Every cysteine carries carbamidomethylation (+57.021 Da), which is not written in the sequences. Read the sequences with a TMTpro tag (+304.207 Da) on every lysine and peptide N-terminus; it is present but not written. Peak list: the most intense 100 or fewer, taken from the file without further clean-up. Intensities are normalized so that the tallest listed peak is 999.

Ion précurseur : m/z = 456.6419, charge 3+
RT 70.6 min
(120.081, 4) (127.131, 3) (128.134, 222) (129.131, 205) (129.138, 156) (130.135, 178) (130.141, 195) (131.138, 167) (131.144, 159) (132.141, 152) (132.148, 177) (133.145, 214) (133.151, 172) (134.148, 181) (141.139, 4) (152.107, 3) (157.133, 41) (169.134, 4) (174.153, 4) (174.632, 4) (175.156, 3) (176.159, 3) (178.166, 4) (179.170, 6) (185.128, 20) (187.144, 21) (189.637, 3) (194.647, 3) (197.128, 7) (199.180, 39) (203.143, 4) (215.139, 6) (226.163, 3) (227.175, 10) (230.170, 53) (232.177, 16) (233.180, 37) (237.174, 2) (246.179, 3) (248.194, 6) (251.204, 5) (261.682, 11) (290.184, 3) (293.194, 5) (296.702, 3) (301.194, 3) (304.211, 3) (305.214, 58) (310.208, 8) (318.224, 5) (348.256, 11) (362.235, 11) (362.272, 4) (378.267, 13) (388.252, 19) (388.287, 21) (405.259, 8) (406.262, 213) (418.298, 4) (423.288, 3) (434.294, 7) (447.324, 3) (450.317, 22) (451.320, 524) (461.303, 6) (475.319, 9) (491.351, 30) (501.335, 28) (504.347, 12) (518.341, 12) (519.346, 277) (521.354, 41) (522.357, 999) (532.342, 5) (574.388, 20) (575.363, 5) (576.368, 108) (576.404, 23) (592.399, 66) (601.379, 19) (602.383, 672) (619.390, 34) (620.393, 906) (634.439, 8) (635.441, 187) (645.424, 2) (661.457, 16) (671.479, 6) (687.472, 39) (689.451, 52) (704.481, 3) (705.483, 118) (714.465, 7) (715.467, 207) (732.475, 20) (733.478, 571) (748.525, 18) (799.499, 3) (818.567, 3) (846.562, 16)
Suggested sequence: TLTLIAK
Match probability: 99%
Elemental formula: C51[13C]14H116N10[15N]4O16; Precursor error: -0.4 ppm; Explained intensity: 91%; Bonds covered: 6 of 6; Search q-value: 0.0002; Order not fixed by the main ion series: none
Peak labels: 127.131 (tag reporter), 128.134 (tag reporter), 129.131 (tag reporter), 129.138 (tag reporter), 130.135 (tag reporter), 130.141 (tag reporter), 131.138 (tag reporter), 131.144 (tag reporter), 132.141 (tag reporter), 132.148 (tag reporter), 133.145 (tag reporter), 133.151 (tag reporter), 134.148 (tag reporter), 157.133 (internal IA-CO), 185.128 (internal IA), 187.144 (internal LT-CO), 197.128 (internal LT-H2O), 199.180 (internal LI-CO), 215.139 (internal LT), 226.163 (y1 2+), 227.175 (internal LI), 261.682 (y2 2+), 305.214 (cleaved tag), 318.224 (y3 2+), 378.267 (a1), 406.262 (b1), 434.294 (y1-NH3), 451.320 (y1), 491.351 (a2), 501.335 (b2-H2O), 504.347 (y2-H2O), 519.346 (b2), 522.357 (y2), 592.399 (a3), 602.383 (b3-H2O), 620.393 (b3), 635.441 (y3), 705.483 (a4), 715.467 (b4-H2O), 733.478 (b4), 748.525 (y4), 818.567 (a5), 846.562 (b5)

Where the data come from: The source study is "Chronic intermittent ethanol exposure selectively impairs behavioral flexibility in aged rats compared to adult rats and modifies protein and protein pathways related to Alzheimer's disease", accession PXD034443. Sample source (organism): Rattus norvegicus. The digesting enzyme was trypsin. Instrument used: Q Exactive HF.